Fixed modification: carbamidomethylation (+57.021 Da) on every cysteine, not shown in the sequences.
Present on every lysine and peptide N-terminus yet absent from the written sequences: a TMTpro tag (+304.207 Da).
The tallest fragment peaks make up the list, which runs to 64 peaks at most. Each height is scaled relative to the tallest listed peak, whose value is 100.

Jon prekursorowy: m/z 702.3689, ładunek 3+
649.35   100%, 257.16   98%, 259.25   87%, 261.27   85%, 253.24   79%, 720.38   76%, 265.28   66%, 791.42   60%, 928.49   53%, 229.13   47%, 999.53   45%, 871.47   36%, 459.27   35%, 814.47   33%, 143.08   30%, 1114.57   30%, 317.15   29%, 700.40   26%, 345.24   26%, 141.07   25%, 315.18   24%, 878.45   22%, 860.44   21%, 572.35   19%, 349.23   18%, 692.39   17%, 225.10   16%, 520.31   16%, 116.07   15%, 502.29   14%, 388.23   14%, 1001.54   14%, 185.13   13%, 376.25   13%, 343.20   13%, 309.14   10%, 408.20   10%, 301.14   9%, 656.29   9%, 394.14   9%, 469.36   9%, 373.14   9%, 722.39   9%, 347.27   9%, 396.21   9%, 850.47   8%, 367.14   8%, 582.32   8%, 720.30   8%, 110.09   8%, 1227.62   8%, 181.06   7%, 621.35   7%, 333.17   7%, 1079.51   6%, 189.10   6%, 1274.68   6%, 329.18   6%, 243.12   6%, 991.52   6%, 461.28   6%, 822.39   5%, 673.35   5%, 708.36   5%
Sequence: AGSEAASLDAGGNQLAAAAR (high)
Mods: only the fixed ones
Elemental formula: C80[13C]7H146N26[15N]2O32
Calculated monoisotopic mass: 2104.0833 Da
Precursor mass error: +0.7 ppm
Intensity explained: 47%
Bond coverage: 14 of 19
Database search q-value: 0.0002
Residues the ladder does not order: G2-S3, G12-N13, A17-R20
Assignments:
mz,ion
649.35,b4
720.38,b5
791.42,b6
928.49,y10
229.13,y2-NH3
999.53,y11
871.47,y9
459.27,y5
143.08,internal AA
1114.57,y12
700.40,y7
878.45,b7
860.44,b7-H2O
572.35,y6
692.39,a5
520.31,b3
502.29,b3-H2O
388.23,y4
185.13,internal LA
376.25,b1
343.20,internal AASL
621.35,a4
991.52,b8

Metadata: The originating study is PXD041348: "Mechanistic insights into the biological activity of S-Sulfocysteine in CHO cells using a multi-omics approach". The sample derives from Cricetulus griseus. The sample: run type: fraction series; strain: CHO-K1 GS; material: cells; extract: tryptic peptides, high pH reversed-phase fraction; fraction: fraction 2. The peptides come from proteins digested with trypsin. These spectra were measured on timsTOF Pro.